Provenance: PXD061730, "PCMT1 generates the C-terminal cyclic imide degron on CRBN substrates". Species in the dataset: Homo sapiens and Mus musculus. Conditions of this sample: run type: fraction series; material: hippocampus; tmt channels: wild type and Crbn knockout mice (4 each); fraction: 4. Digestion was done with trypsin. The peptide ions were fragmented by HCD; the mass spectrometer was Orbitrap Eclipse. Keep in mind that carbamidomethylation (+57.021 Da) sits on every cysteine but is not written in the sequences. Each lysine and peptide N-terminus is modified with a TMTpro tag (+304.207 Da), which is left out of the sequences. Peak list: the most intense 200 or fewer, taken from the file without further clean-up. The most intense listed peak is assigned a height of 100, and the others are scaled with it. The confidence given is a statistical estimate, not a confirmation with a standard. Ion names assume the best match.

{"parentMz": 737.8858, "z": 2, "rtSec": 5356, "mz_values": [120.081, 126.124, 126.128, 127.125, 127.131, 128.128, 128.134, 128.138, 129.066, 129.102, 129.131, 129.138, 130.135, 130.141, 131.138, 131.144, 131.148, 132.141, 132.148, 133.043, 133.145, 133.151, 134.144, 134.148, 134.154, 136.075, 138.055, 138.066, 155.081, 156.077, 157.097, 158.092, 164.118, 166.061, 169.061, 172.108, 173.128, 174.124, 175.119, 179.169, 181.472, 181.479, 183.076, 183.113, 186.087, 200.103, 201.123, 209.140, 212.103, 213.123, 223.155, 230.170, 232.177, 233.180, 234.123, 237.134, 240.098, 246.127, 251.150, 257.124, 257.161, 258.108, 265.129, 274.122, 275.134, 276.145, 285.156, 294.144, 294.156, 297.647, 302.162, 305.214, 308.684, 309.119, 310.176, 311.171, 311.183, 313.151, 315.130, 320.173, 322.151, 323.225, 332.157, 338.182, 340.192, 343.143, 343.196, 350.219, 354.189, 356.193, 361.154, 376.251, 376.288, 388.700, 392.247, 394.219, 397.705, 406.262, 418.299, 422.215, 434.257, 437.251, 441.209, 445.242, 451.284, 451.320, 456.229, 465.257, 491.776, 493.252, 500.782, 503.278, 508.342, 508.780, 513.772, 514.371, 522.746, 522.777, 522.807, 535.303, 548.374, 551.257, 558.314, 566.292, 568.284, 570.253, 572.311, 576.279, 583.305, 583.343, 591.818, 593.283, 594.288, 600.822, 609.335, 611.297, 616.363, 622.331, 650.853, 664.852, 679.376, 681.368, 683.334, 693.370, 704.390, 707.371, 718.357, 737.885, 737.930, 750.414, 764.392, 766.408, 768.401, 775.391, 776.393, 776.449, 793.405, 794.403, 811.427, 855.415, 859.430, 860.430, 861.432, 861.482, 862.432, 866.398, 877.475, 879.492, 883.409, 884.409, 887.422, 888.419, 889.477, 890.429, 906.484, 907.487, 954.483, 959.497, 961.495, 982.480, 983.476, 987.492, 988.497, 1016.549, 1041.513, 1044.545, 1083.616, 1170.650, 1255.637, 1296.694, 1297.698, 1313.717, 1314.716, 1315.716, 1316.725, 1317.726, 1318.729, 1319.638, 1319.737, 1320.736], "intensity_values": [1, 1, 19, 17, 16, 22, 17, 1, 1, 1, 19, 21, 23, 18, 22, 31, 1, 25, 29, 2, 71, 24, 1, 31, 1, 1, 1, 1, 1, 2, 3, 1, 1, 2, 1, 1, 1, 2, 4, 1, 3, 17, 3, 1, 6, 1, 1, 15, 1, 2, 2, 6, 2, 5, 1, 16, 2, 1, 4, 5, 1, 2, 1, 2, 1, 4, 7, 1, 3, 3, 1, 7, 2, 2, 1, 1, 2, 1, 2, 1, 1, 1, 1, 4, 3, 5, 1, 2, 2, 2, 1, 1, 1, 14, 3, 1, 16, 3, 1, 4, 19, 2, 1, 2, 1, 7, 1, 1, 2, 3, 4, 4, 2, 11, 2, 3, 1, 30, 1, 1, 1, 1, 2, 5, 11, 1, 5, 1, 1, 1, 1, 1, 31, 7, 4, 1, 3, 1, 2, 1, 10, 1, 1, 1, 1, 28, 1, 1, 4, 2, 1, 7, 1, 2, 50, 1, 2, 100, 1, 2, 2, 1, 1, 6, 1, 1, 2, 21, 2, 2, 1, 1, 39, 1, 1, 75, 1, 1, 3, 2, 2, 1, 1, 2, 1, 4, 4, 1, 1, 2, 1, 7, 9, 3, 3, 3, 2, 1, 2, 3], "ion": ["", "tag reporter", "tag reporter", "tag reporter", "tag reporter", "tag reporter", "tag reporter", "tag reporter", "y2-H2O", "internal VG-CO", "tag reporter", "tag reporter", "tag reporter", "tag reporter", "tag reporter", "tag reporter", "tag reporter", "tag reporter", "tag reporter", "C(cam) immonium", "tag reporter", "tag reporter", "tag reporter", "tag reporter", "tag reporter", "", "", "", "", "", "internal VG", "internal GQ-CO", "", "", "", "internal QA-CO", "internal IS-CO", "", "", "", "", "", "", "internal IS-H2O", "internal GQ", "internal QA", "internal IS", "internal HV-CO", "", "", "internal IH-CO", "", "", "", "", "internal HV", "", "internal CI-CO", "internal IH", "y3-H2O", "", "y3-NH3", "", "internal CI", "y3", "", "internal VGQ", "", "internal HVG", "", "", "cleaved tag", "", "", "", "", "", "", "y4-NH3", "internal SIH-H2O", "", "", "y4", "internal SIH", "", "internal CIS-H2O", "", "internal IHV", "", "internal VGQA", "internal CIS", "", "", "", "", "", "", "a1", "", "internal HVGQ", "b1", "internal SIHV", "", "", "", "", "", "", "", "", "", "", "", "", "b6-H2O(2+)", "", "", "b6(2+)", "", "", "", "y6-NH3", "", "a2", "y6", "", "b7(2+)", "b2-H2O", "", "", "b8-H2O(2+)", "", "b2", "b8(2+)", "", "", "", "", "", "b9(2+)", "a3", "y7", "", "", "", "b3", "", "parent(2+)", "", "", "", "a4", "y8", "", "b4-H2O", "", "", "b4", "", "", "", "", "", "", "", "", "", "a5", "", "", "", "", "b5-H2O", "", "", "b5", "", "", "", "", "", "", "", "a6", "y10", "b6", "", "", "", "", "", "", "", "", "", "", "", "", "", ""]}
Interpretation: ECISIHVGQAG, 99%
PTMs: only the fixed ones
Formula: C56[13C]7H104N16[15N]2O20S
Monoisotopic mass: 1473.7571 Da
Mass error: -0.0 ppm
Intensity explained: 78%
Bond coverage: 9 of 10
Observed mass: 1473.757 Da
Cleavage: one end was not made by the enzyme
Order taken from the database: A10-G11